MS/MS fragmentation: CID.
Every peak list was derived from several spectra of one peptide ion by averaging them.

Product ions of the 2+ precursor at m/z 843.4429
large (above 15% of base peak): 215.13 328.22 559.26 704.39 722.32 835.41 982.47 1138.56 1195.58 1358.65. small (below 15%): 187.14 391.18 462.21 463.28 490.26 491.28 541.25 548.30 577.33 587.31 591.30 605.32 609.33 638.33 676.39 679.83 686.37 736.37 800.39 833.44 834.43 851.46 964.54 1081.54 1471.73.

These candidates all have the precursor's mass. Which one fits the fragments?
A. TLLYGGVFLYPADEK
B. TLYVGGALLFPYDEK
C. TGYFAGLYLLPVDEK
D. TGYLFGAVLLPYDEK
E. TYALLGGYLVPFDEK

A, peptide TLLYGGVFLYPADEK. Matched b and y ion counts: 21 for A, 7 for B, 4 for C, 1 for D and 2 for E.

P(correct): 99%
Peak identities: 391.18 [y3+], 462.21 [y4+], 559.26 [y5+], 722.32 [y6+], 835.41 [y7+], 982.47 [y8+], 1081.54 [y9+], 1138.56 [y10+], 1195.58 [y11+], 1358.65 [y12+], 679.83 [y12++], 1471.73 [y13+], 736.37 [y13++], 215.13 [b2+], 328.22 [b3+], 491.28 [b4+], 548.30 [b5+], 605.32 [b6+], 704.39 [b7+], 851.46 [b8+], 964.54 [b9+], 541.25 [y5-H2O+], 587.31 [b6-H2O+], 686.37 [b7-H2O+], 833.44 [b8-H2O+], 187.14 [a2+], 463.28 [a4+], 577.33 [a6+], 676.39 [a7+], 834.43 [precursor-H2O++]